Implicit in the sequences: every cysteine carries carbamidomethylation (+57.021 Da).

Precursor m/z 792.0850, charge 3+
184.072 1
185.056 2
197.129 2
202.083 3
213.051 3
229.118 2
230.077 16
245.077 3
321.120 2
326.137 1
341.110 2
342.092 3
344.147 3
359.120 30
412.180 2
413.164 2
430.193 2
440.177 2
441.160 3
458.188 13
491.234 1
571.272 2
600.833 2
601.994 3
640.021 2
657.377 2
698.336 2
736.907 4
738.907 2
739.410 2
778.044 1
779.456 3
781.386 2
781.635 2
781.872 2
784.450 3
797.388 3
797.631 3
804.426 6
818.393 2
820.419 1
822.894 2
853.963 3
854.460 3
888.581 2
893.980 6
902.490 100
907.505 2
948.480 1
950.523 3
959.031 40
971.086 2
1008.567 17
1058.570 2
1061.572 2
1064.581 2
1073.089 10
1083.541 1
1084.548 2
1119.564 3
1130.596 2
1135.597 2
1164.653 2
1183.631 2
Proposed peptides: {"NDEVLPVMYIHRQSAYLLGR": "almost certain"}
Formula: C106H168N30O30S; Calculated mass: 2373.2263 Da; Error: +2.9 ppm; Explained intensity: 83%; Backbone bonds with an ion: 11 of 19; Observed mass: 2373.233 Da
Labelled peaks:
184.072 1 unknown
185.056 2 unknown
197.129 2 internal PV
202.083 3 a2
213.051 3 b2-NH3
229.118 2 internal EV
230.077 16 b2
245.077 3 internal DE
321.120 2 unknown
326.137 1 internal DEV-H2O
341.110 2 b3-H2O
342.092 3 b3-NH3
344.147 3 internal DEV
359.120 30 b3
412.180 2 unknown
413.164 2 unknown
430.193 2 a4
440.177 2 b4-H2O
441.160 3 b4-NH3
458.188 13 b4
491.234 1 internal PVMY
571.272 2 b5
600.833 2 y10++
601.994 3 unknown
640.021 2 unknown
657.377 2 y11++
698.336 2 unknown
736.907 4 unknown
738.907 2 y12++
739.410 2 y12++ 13C
778.044 1 unknown
779.456 3 unknown
781.386 2 unknown
781.635 2 unknown
781.872 2 unknown
784.450 3 unknown
797.388 3 unknown
797.631 3 unknown
804.426 6 y13++
818.393 2 unknown
820.419 1 unknown
822.894 2 unknown
853.963 3 y14++
854.460 3 y14++ 13C
888.581 2 unknown
893.980 6 y15-NH3++
902.490 100 y15++
907.505 2 y8
948.480 1 unknown
950.523 3 y16-NH3++
959.031 40 y16++
971.086 2 unknown
1008.567 17 y17++
1058.570 2 unknown
1061.572 2 unknown
1064.581 2 y18-NH3++
1073.089 10 y18++
1083.541 1 unknown
1084.548 2 unknown
1119.564 3 unknown
1130.596 2 y19++
1135.597 2 unknown
1164.653 2 unknown
1183.631 2 y10-NH3

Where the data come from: The sample was obtained from Homo sapiens. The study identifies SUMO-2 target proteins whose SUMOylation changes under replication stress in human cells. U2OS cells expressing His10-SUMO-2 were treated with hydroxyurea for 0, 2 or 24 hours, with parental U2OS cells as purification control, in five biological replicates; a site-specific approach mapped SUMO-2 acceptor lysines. Sample details: strain: U2OS; treatment: hydroxyurea; time: 24 h; extract: His10-SUMO-2 conjugate purification (denaturing). Proteins were cut into peptides with trypsin. The experiment used HCD for fragmentation.